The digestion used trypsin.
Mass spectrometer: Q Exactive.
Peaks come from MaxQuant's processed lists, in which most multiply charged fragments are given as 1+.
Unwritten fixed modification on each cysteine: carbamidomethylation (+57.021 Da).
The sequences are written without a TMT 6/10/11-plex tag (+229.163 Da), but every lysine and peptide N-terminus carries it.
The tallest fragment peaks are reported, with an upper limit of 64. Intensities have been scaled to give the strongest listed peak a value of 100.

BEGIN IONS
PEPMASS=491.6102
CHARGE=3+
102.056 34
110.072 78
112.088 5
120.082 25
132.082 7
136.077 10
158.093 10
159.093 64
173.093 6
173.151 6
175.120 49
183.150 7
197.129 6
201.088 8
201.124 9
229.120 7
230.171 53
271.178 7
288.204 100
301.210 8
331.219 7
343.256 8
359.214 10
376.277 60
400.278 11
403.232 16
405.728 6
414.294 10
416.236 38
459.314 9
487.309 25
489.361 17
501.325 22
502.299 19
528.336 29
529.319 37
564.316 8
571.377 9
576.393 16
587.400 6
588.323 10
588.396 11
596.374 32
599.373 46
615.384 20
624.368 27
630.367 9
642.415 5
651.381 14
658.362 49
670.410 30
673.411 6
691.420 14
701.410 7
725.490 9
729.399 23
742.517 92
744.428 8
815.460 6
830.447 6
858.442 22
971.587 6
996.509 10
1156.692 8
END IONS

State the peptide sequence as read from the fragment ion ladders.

The neutral mass calculated from the precursor m/z 491.6102 and charge 3+ is 1471.809 Da.

From a start of water plus a proton (19.018), the y ions read from the C-terminal end:
y1 175.120: +156.102 = R
y2 288.204: +113.084 = L/I
y3 403.232: +115.028 = D
y4 502.299: +99.067 = V
y5 615.384: +113.085 = L/I
y6 744.428: +129.044 = E
y7 815.460: +71.032 = A
Last y ion to whole peptide (MH+): 657.36 = an open gap

Beginning at a proton (1.007), read the b ions from the N-terminus:
b1 359.214: +358.207 = E with the terminal +229.16
b2 416.236: +57.022 = G
b3 529.319: +113.083 = L/I
b4 658.362: +129.043 = E
b5 729.399: +71.037 = A
b6 858.442: +129.043 = E

The spectrum matches EGIEAEIVDLR, whose calculated mass is 1471.809 Da. Caveat: nothing in these steps tells L from I.

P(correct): 98%
Ion assignments:
- 175.12: y1 +R
- 288.20: y2 +L
- 403.23: y3 +D
- 502.30: y4 +V
- 615.38: y5 +I
- 744.43: y6 +E
- 815.46: y7 +A
- 359.21: b1 +E
- 416.24: b2 +G
- 529.32: b3 +I
- 658.36: b4 +E
- 729.40: b5 +A
- 858.44: b6 +E
- 158.09: y1-NH3
- 271.18: y2-NH3
- 331.22: a1
- 501.33: a3
- 630.37: a4
- 830.45: a6
- 102.06: immonium E
- 112.09: immonium R-NH3
- 230.17: cleaved tag